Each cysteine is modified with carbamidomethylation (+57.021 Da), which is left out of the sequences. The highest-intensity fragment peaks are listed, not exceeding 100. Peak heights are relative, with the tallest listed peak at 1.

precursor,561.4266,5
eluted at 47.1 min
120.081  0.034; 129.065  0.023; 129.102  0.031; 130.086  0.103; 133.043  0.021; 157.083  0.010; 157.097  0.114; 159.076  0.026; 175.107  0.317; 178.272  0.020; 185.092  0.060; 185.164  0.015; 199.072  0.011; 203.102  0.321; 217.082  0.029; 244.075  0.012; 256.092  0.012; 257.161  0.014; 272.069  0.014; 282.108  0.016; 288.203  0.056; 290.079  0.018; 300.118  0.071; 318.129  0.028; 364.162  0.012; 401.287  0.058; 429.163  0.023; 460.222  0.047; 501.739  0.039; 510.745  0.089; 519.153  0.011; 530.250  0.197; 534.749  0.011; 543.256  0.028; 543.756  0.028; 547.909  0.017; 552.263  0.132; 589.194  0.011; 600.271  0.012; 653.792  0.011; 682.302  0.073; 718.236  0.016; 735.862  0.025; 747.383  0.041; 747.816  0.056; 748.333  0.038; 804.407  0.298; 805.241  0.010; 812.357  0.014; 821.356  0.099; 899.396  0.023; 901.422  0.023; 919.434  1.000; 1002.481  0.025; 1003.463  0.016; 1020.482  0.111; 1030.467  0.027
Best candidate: ECPSDECGAGVFMGSHFDRHYCGK (0.90)
Mods: only the fixed ones
Molecular formula: C116H167N35O39S4
Precursor error: -2.7 ppm
Bonds covered: 9 of 23
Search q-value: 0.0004
Taxon: Mus musculus
Annotated peaks: {"Imm-F": 120.081, "y1-H2O+": 129.102, "y1-NH3+": 130.086, "Imm-C(cam)": 133.043, "b2-H2O+": 272.069, "b2+": 290.079, "y3+": 364.162, "y13+++": 547.909, "b5+": 589.194, "y10++": 653.792, "y11++": 682.302, "b6+": 718.236, "y12++": 747.816, "y13-H2O++": 812.357, "y13++": 821.356, "y15++": 899.396}

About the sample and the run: Sampled organism(s): Mus musculus. Sample conditions: material: liver; time: adult; extract: 80S ribosome (monosome) proteins. The proteins were cleaved with trypsin. Instrument = Orbitrap Fusion Lumos; fragmentation = HCD.